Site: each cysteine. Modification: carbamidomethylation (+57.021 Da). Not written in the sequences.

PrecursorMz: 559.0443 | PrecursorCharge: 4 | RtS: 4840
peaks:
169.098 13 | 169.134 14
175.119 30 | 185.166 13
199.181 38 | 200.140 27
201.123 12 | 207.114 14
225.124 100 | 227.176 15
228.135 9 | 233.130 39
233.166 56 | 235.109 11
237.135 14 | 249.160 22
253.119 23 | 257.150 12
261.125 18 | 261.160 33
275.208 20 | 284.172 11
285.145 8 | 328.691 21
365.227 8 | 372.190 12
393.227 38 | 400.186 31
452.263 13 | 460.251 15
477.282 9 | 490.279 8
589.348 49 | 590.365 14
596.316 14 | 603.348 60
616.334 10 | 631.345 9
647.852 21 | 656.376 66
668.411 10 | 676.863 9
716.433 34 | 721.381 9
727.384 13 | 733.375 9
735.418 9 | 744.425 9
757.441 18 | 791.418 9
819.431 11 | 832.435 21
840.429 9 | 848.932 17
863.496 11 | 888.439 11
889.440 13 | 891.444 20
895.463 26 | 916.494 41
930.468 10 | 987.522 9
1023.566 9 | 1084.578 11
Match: IFLYDGATSELKGEIGSPAHK
Match confidence: 99%
Other candidates: none
Formula: C101H157N25O32
Calculated monoisotopic mass: 2232.1426 Da
Precursor error: +2.4 ppm
Cleavages seen: 12 of 20
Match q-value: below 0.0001
From protein: Actin-interacting protein 1 (A0A8R2AI39)
Species: Bombyx mori
Observed mass: 2232.148 Da
Fragment ions:
233.166: a2
261.160: b2
895.463: y9
891.444: b17 2+
848.932: y17 2+
596.316: y6
237.135: y7 3+
452.263: y4
727.384: y14 2+
819.431: b15 2+
284.172: y2
930.468: y18 2+
676.863: y13 2+
1023.566: y10
791.418: y16 2+
840.429: y17-NH3 2+

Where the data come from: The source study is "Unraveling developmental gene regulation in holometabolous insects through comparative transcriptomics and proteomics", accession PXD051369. Organism of origin: Bombyx mori. For digestion, trypsin was used. Spectra from Orbitrap Exploris 480, fragmentation method HCD.